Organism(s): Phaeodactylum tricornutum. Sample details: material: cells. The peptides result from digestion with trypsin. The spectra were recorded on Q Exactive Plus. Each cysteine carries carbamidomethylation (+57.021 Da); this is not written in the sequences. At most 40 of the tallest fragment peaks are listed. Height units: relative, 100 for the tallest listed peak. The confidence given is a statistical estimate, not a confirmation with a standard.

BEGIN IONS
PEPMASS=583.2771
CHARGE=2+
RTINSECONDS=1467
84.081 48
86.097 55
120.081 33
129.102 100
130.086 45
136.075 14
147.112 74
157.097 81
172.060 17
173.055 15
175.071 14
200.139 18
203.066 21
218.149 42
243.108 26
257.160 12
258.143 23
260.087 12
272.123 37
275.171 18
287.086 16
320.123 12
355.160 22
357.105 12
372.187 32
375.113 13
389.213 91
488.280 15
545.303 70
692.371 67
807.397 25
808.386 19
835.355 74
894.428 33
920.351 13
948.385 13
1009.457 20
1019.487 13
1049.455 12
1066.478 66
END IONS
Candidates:
1) VGDSDFGVNQK | 99%
Mods: none; Molecular formula: C49H76N14O19; Intensity explained: 75%; Protein: DUF1499 domain-containing protein (PTTT1_LOCUS21154, A0A8J9TL52); Location: 164-174; Organism: Phaeodactylum tricornutum
Peaks accounted for:
147.112 y1
275.171 y2
389.213 y3
488.280 y4
545.303 y5
692.371 y6
807.397 y7
894.428 y8
1009.457 y9
1066.478 y10
157.097 b2
272.123 b3
130.086 y1-17
257.160 y2-18
258.143 y2-17
372.187 y3-17
1049.455 y10-17
129.102 a2
173.055 int GD
175.071 int DS-28
203.066 int DS
243.108 int NQ
260.087 int GDS
320.123 int DFG
375.113 int GDSD
84.081 Imm-K-17
120.081 Imm-F